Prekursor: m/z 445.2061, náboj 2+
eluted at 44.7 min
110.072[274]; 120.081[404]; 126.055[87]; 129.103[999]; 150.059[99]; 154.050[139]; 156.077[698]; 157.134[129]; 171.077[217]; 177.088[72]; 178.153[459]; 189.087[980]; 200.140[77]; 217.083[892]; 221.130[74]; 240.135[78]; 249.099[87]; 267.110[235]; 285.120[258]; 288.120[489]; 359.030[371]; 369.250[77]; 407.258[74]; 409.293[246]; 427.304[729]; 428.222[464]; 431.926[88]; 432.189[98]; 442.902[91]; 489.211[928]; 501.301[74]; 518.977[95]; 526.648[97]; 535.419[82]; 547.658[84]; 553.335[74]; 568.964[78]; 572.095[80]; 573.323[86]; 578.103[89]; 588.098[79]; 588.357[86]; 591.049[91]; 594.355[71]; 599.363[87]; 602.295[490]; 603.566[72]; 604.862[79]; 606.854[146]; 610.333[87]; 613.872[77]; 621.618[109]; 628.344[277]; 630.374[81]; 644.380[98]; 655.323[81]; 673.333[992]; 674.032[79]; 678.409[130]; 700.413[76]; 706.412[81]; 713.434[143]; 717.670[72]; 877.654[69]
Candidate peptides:
1) SEALGFEH, probability 99%
Formula: C39H56N10O14; Theoretical neutral mass: 888.3977 Da; Mass error: -0.1 ppm; Matched intensity: 47%; Backbone bonds with an ion: 6 of 7; From protein: Probable ATP-dependent RNA helicase DDX56 (DDX56, Q9NY93); Location: 4-11; Organism: Homo sapiens; Precursor neutral mass: 888.398 Da; Order not fixed by the main ion series: S1-E2
Fragment assignments:
| m/z | ion |
|---|---|
| 156.077 | y1 |
| 285.120 | y2 |
| 432.189 | y3 |
| 489.211 | y4 |
| 602.295 | y5 |
| 673.333 | y6 |
| 217.083 | b2 |
| 288.120 | b3 |
| 267.110 | y2-H2O |
| 655.323 | y6-H2O |
| 189.087 | a2 |
| 110.072 | imm H |
| 120.081 | imm F |

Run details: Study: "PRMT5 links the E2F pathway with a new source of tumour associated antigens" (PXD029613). Sampled organism(s): Homo sapiens. Sample conditions: strain: HCT116; material: colon cancer cells. Was there a digestion step? No, the peptides were measured without protease treatment. The instrument was Orbitrap Fusion Lumos.